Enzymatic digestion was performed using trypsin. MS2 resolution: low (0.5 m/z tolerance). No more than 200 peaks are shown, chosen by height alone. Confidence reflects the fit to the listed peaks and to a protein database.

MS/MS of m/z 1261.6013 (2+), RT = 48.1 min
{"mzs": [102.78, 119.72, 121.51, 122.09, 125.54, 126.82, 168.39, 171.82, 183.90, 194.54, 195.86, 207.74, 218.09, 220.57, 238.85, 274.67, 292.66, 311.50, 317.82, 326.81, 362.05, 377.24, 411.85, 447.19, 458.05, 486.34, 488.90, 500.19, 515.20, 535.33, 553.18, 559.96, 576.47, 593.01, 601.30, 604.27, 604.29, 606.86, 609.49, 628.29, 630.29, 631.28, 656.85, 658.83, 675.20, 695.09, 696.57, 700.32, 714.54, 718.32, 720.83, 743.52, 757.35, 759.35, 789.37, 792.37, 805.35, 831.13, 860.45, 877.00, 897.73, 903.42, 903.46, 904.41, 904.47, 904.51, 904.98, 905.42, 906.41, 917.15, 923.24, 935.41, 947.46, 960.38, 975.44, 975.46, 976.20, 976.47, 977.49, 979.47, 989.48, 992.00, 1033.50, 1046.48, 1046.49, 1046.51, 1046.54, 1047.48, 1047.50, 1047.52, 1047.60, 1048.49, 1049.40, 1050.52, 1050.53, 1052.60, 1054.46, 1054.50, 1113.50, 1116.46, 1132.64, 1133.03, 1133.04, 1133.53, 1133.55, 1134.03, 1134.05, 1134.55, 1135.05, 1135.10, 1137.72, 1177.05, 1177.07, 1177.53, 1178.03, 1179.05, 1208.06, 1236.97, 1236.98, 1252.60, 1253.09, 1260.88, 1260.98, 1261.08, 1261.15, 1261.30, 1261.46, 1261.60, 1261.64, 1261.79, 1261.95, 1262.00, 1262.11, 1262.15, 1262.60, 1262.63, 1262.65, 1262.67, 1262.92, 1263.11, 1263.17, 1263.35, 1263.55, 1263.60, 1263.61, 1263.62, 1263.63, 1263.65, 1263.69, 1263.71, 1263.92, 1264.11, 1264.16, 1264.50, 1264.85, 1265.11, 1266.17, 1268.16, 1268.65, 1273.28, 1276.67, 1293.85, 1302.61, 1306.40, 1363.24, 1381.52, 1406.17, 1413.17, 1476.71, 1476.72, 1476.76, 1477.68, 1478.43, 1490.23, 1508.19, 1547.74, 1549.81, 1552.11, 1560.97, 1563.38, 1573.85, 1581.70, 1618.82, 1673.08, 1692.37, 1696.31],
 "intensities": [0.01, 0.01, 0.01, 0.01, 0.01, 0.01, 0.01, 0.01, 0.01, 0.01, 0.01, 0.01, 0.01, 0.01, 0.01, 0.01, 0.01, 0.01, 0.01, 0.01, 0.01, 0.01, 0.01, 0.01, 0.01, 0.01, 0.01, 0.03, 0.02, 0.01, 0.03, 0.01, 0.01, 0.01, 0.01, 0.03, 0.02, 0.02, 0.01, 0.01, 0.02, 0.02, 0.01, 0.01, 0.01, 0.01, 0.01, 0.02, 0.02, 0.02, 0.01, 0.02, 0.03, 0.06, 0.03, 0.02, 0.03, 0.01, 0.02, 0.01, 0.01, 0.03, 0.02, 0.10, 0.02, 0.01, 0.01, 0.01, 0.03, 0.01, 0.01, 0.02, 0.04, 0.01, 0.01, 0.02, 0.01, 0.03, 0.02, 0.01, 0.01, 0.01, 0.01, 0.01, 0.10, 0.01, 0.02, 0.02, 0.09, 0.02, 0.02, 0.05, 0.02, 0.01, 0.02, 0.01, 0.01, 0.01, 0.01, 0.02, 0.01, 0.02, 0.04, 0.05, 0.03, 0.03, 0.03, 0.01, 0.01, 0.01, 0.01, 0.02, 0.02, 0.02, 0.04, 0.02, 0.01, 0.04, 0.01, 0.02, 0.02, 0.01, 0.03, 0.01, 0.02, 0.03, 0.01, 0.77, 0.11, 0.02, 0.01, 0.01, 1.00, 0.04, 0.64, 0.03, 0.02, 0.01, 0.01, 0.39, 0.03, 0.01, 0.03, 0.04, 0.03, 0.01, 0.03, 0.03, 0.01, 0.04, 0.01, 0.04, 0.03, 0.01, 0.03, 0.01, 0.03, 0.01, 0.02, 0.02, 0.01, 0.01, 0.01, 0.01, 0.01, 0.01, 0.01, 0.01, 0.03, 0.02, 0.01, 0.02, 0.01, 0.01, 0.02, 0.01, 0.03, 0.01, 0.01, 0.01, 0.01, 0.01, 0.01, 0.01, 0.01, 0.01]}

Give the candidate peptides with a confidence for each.
1) GLSPC(+57.02)LEFAAPENSFIANDNTVR | 99%

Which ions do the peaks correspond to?
604.27: y5; 718.32: y6; 789.37: y7; 1476.71: y13; 1547.74: y14; 1618.82: y15; 1133.53: y20^2; 515.20: b5; 628.29: b6; 757.35: b7; 904.41: b8; 975.46: b9; 1046.49: b10; 700.32: y6-18; 1252.60: parent-18^2